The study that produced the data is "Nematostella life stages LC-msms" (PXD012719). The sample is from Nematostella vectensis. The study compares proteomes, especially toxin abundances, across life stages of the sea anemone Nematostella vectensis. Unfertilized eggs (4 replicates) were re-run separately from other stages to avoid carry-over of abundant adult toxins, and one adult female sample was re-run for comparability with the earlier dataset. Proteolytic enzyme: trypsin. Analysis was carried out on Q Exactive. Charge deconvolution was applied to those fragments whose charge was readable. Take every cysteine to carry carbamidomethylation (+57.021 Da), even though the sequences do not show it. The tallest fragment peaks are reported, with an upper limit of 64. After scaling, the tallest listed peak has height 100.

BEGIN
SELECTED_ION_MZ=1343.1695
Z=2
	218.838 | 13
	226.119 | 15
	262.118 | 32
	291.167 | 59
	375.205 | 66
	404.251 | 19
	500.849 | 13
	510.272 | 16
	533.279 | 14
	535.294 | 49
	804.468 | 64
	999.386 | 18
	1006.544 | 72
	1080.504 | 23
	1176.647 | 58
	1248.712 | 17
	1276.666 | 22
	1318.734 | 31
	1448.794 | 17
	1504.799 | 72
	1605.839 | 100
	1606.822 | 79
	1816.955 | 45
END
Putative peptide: FNLYQDDAITGEAAGLAMGLVMLGSK
Certainty: high
Modifications: none; Theoretical neutral mass: 2684.3190 Da; Precursor mass error: +2.0 ppm; Share of listed intensity explained: 71%; Bonds covered: 11 of 25; Protein match: 26S proteasome non-ATPase regulatory subunit 1 (NEMVEDRAFT_v1g193603, A7SUA4); Location: 509-534; Protein's organism: Nematostella vectensis; Observed mass: 2684.324 Da
Labelled peaks: 291.167 y3+; 404.251 y4+; 535.294 y5+; 804.468 y8+; 1006.544 y10+; 1176.647 y12+; 1318.734 y14+; 1504.799 y16+; 1605.839 y17+; 262.118 b2+; 375.205 b3+; 1080.504 b9+